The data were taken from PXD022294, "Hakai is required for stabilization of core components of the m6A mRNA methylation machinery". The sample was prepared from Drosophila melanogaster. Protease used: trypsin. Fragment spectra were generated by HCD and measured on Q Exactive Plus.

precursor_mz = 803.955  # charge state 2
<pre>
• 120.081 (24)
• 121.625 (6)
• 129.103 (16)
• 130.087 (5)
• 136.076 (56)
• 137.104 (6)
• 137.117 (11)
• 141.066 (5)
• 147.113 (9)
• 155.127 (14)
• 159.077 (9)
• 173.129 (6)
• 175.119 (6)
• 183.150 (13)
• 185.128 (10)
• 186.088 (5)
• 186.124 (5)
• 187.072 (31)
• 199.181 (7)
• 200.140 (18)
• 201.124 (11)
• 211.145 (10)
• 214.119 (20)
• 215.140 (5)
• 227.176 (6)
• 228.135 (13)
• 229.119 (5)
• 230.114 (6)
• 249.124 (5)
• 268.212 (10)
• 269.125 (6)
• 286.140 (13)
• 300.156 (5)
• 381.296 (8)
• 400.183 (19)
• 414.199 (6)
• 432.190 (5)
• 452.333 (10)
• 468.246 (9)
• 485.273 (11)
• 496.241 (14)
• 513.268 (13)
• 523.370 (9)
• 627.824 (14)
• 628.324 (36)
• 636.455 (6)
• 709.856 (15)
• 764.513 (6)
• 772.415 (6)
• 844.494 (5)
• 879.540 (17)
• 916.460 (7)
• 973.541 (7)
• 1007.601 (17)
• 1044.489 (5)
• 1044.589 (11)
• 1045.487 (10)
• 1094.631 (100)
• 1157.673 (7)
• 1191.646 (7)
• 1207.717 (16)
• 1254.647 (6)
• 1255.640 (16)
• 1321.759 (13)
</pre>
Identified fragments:
y1-H2O	137.117
y1	155.127
a2	159.077
internal IS-CO	173.129
internal LA	185.128
internal VN-CO	186.124
b2	187.072
internal LL-CO	199.181
internal NI-CO	200.140
internal IS	201.124
internal VN	214.119
internal LL	227.176
internal NI	228.135
internal EV	229.119
y2	268.212
b3	286.140
y3	381.296
b4	400.183
y4	452.333
a5	485.273
b5-NH3	496.241
b5	513.268
y5	523.370
y6	636.455
y7	764.513
y8	879.540
y9	1007.601
y10	1094.631
y11	1207.717
y12	1321.759
Assignment: GEVNISQDQLAALLK(+8) [90%]
Modifications: a heavy SILAC label on K15
Elemental formula: C63[13C]6H119N17[15N]2O24
Matched intensity: 55%
Cleavages seen: 13 of 14
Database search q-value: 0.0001
Measured neutral mass: 1605.895 Da